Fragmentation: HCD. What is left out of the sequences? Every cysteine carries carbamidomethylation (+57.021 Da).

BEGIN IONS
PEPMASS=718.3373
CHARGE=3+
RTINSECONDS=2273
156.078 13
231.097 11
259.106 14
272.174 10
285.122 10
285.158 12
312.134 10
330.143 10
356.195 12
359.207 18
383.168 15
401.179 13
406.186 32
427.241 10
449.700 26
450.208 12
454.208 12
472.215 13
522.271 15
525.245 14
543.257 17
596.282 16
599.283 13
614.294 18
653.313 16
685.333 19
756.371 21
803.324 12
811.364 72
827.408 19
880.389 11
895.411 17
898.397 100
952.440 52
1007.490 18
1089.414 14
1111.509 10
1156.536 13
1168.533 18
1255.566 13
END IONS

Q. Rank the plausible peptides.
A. GGGSAAAAAAAAASGGGVSPDNSIEH, probability 99%

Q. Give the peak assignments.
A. y1 156.078, b4 259.106, y2 285.122, int AAAA 285.158, b5-H2O 312.134, b5 330.143, b6-H2O 383.168, b6 401.179, y7(2+) 406.186, y8(2+) 449.700, b7-H2O 454.208, b7 472.215, b8-H2O 525.245, b8 543.257, b9-H2O 596.282, y5 599.283, b9 614.294, b10 685.333, b11 756.371, y7 811.364, b12 827.408, y8-H2O 880.389, y8 898.397, y11 1111.509, b17 1156.536, y12 1168.533, y13 1255.566
Probable co-eluting peptide: HSM[Oxidation]GPGGYGDNLGGGQMYSPR (3+), giving y2 272.174, y3 359.207, y4 522.271, y5 653.313, b8 803.324, y8 895.411, y9 952.440, b11 1089.414